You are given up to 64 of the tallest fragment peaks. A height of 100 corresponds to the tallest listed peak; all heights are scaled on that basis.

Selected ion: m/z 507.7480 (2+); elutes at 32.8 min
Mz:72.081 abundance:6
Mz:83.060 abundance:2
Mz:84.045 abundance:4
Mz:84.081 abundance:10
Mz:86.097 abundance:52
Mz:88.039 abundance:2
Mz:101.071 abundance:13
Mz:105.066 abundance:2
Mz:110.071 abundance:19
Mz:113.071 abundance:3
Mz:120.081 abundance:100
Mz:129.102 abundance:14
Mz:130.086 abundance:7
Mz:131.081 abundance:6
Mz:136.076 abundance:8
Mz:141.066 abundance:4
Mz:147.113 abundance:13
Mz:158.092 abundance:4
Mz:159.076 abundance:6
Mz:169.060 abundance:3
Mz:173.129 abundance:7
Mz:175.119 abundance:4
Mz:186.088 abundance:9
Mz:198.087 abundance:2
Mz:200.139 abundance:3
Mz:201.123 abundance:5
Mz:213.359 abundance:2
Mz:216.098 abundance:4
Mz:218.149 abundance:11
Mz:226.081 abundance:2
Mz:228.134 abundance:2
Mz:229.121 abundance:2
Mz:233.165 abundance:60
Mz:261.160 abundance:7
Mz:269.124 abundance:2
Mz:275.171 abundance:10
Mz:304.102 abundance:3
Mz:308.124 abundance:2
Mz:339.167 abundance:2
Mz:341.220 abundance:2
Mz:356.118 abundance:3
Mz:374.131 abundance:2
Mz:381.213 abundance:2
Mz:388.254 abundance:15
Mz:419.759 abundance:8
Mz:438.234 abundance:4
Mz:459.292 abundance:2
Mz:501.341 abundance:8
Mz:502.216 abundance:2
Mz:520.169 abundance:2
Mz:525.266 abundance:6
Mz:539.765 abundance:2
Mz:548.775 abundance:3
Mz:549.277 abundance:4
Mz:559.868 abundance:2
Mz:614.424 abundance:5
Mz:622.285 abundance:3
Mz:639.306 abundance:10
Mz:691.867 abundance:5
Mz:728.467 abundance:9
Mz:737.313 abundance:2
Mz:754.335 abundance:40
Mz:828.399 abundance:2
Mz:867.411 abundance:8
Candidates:
#1 FLDNSGYAK, confident, 99%
PTMs: none | Elemental formula: C46H67N11O15 | Monoisotopic mass: 1013.4818 Da | Matched intensity: 65% | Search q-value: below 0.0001 | Precursor neutral mass: 1013.481 Da | Order taken from the database: none
Annotation: immonium K-NH3 = 84.08, immonium L/I = 86.10, immonium D = 88.04, immonium F = 120.08, y1-H2O = 129.10, y1-NH3 = 130.09, immonium Y = 136.08, y1 = 147.11, y2-H2O = 200.14, y2-NH3 = 201.12, y2 = 218.15, a2 = 233.17, b2 = 261.16, int. SGY = 308.12, int. DNSG = 374.13, y3 = 381.21, y4 = 438.23, y5 = 525.27, y6-NH3 = 622.29, y6 = 639.31, y7-NH3 = 737.31, y7 = 754.34, y8 = 867.41

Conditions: Sampled organism(s): Maribacter sp. MAR_2009_72. Proteins were cut into peptides with trypsin. The fragmentation method was HCD, and the measurements were made on Q Exactive HF.